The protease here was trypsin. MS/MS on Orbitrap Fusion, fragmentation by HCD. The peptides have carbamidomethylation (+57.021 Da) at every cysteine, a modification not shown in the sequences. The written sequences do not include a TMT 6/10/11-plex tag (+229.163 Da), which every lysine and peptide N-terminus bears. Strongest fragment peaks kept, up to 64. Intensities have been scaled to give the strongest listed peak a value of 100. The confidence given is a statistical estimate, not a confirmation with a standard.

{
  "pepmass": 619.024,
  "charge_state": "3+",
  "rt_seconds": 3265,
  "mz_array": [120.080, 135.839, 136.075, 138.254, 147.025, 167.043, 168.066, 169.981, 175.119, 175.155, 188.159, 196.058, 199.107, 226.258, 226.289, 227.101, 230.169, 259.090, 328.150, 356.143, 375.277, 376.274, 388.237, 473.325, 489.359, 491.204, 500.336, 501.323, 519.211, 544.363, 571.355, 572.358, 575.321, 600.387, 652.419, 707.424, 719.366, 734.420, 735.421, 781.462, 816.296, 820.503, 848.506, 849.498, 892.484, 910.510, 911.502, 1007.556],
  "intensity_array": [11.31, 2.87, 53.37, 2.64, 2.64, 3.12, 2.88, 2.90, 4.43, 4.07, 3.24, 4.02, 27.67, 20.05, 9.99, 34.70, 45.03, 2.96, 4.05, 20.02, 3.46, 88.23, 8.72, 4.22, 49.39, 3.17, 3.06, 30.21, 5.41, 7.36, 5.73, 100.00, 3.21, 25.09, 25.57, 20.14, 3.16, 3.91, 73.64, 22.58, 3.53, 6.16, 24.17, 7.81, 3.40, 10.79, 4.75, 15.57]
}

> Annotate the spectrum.
imm. Y 136.075
internal PE-28 199.107
internal PE 227.101
intact tag 230.169
internal EE 259.090
internal PEE 356.143
y(1) 376.274
b(2) 388.237
a(3) 473.325
y(2) 489.359
b(3) 501.323
a(4) 544.363
b(4) 572.358
y(3) 652.419
a(5) 707.424
y(10)(2+) 734.420
b(5) 735.421
y(4) 781.462
b(6) 848.506
y(5) 910.510
y(6) 1007.556

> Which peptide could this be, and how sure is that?
  GTLAYLPEEYIK, high